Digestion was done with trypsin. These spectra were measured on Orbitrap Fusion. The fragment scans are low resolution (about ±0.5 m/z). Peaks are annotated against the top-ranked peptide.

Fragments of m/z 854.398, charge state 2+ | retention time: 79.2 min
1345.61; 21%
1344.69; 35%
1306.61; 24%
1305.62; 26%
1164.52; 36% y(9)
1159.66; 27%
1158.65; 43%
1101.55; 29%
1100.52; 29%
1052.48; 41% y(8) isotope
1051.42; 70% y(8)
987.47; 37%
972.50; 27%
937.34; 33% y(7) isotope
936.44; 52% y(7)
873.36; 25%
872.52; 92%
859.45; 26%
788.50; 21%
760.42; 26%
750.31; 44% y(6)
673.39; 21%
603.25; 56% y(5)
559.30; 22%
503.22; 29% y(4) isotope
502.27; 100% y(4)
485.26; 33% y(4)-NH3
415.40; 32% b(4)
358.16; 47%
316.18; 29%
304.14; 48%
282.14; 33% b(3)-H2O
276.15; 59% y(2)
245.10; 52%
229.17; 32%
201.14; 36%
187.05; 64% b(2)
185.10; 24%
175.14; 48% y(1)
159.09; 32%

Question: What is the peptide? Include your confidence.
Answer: VSIDELDWM(ox)TPETR
Posterior probability: 99%

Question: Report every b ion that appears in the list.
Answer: b2 and b4.

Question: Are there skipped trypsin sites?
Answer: Missed cleavages: none.